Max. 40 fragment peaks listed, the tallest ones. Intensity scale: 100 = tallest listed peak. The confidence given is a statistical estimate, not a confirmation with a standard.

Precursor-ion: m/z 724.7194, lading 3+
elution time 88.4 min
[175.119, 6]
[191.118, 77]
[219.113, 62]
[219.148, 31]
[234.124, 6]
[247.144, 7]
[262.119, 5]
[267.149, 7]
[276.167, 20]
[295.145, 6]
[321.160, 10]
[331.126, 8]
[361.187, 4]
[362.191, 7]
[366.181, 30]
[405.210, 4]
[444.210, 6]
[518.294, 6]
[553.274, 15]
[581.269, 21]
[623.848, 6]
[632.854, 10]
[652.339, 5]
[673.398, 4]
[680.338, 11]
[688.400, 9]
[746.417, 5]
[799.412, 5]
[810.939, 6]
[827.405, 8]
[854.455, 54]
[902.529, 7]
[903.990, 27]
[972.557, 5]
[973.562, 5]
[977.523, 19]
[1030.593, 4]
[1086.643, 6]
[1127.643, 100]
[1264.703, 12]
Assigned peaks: {"175.119": "y1+", "276.167": "y2+", "405.210": "y3+", "518.294": "y4+", "688.400": "y6+", "902.529": "y8+", "1030.593": "y9+", "1127.643": "y10+", "1264.703": "y11+", "632.854": "y11++", "746.417": "y13++", "810.939": "y14++", "854.455": "y15++", "903.990": "y16++", "977.523": "y17++", "219.113": "b2+", "366.181": "b3+", "623.848": "y11-H2O++", "191.118": "a2+", "219.148": "internal FV-CO", "247.144": "internal FV", "267.149": "internal FF-CO", "295.145": "internal FF", "331.126": "internal SEN", "444.210": "internal SENL"}
Suggested sequence: AFFVSENLHPQTIAVIETR
Confidence: 99%
Formula: C99H154N26O29; Calculated monoisotopic mass: 2171.1375 Da; Precursor mass error: -0.5 ppm; Bond coverage: 14 of 18; Protein match: Glycine dehydrogenase (decarboxylating) (gcvP, A1B4J2); Position in protein: 171-189; Species: Paracoccus denitrificans; Observed mass: 2171.136 Da; Order not fixed by the main ion series: A1-F2, N7-L8, T12-I13, A14-V15

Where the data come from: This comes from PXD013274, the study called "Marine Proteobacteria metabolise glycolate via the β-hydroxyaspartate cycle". Source organism: Paracoccus denitrificans PD1222. Recorded for this sample: strain: PD1222; material: cells; time: mid-exponential phase; extract: SDS lysate, tryptic peptides (SP3). The protease used was trypsin. Acquisition was done on Q Exactive.